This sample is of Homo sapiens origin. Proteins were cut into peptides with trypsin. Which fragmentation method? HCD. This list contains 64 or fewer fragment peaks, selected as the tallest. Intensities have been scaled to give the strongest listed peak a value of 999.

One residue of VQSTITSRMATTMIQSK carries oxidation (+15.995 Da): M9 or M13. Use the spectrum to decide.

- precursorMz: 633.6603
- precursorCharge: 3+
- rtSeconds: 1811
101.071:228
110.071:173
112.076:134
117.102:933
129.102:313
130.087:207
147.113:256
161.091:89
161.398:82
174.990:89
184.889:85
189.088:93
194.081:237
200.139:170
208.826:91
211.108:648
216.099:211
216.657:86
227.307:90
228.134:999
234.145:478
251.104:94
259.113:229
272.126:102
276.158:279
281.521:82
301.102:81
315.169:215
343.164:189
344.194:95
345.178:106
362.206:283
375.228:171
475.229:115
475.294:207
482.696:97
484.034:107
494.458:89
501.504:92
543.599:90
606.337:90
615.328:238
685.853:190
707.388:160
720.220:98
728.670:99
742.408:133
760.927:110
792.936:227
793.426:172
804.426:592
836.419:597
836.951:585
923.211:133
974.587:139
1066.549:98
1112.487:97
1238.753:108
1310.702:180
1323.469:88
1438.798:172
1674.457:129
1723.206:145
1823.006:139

The assignment to M9 agrees with y5 at 606.337 and y6 at 707.388, while the assignment to M13 does not. So it is M9: VQSTITSRM(+15.99)ATTMIQSK.

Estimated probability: 99%
Marked peaks: y1 = 147.113; y2 = 234.145; y3 = 362.206; y4 = 475.294; y5 = 606.337; y6 = 707.388; y12^2 = 685.853; y15^2 = 836.419; b2 = 228.134; b3 = 315.169; y1-H2O = 129.102; y1-NH3 = 130.087; y3-H2O = 344.194; y3-NH3 = 345.178; y15-CH4SO^2 = 804.426; b2-NH3 = 211.108; a2 = 200.139; Q immonium = 101.071